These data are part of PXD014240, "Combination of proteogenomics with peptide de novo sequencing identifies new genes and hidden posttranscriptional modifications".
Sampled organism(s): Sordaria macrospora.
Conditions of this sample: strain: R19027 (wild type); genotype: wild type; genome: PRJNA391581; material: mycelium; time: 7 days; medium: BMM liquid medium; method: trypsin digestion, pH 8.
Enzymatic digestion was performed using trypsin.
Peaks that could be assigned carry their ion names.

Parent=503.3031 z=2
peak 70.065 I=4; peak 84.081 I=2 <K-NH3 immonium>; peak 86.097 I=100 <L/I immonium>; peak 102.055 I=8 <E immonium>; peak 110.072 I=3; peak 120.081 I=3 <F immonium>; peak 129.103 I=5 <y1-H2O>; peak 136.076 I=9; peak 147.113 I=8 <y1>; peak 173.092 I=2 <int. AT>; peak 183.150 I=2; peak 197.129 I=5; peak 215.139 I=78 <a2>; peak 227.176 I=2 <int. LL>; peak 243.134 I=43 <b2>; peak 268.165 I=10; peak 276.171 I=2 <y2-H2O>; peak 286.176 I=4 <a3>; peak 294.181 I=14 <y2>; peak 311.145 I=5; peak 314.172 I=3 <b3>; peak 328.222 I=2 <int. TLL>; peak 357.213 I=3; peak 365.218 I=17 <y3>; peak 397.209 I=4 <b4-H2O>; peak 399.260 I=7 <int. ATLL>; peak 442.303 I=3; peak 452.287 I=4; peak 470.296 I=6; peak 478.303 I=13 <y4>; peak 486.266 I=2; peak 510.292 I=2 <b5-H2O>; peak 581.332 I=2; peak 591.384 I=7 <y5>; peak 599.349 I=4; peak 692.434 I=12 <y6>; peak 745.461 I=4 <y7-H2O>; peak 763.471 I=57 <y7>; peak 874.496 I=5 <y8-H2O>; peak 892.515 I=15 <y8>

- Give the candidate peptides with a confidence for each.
  LEATLLAFK
Reliability: confident, 99%

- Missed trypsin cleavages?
  It has none.

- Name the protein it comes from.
  Translation initiation factor eIF2B subunit delta (SMACR_07037, A0A8S9A0Q3), residues 175 to 183.

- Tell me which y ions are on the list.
  y1, y2, y3, y4, y5, y6, y7 and y8.